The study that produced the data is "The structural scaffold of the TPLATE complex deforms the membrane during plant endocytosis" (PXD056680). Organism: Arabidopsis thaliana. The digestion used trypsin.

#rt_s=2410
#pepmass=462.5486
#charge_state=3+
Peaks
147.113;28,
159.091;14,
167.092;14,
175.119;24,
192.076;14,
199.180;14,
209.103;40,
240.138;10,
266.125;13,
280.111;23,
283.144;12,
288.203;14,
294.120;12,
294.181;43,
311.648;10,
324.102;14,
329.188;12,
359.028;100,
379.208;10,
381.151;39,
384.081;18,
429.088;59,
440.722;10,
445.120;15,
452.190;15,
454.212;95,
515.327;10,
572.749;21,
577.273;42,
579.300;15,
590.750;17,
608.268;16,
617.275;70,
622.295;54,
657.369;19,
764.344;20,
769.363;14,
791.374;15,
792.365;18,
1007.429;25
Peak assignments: 147.113 -> y1; 294.181 -> y2; 454.212 -> y3; 617.275 -> y4; 764.344 -> y5; 1007.429 -> y8; 572.749 -> y9++; 608.268 -> y10++; 379.208 -> b3; 622.295 -> b6; 311.648 -> b6++; 769.363 -> b7; 266.125 -> AHG internal; 381.151 -> HGAD internal
Top hit: (+57.02)-LAHGADFYC(+57.02)FK (confidence 85%)
Mass error: +0.4 ppm
Matched intensity: 45%
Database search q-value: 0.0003